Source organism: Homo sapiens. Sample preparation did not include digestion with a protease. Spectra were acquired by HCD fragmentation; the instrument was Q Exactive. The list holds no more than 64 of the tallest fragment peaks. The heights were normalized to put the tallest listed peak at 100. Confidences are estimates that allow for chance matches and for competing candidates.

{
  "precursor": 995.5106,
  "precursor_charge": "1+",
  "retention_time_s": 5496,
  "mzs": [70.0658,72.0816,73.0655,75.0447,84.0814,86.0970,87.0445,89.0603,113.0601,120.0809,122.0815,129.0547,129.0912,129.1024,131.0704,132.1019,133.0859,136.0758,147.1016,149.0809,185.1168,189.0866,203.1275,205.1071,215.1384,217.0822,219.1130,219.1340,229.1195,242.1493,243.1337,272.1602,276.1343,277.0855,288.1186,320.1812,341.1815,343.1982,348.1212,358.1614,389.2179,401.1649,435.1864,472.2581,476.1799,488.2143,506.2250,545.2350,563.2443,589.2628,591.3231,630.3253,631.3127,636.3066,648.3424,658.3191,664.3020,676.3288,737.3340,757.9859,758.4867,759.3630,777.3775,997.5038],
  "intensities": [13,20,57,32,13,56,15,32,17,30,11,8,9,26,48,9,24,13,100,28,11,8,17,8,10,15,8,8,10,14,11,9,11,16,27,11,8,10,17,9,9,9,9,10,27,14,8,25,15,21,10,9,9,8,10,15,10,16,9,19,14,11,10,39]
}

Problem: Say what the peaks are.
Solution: 132.10 -> y1 +L | 219.13 -> y2 +S | 320.18 -> y3 +T | 217.08 -> b2 +SE | 288.12 -> b3 +A | 435.19 -> b4 +F | 506.23 -> b5 +A | 563.24 -> b6 +G | 676.33 -> b7 +L | 777.38 -> b8 +T | 488.21 -> b5-H2O | 545.24 -> b6-H2O | 658.32 -> b7-H2O | 759.36 -> b8-H2O | 189.09 -> a2 | 242.15 -> int. AGL | 272.16 -> int. GLT | 276.13 -> int. FAG | 343.20 -> int. AGLT | 389.22 -> int. FAGL | 86.10 -> Imm-L/I | 120.08 -> Imm-F

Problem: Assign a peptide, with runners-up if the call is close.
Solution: SEAFAGLTSL
Reliability: 0.90
Not ruled out: none

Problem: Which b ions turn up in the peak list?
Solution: b2, b3, b4, b5, b6, b7 and b8.

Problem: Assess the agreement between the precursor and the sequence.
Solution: The deviation from the calculated m/z of 995.5044 is +6.2 ppm.

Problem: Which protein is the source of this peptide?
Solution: Leucine-rich repeats and immunoglobulin-like domains protein 2 (LRIG2, O94898), residues 379 to 388.

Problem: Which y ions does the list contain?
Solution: y1, y2 and y3.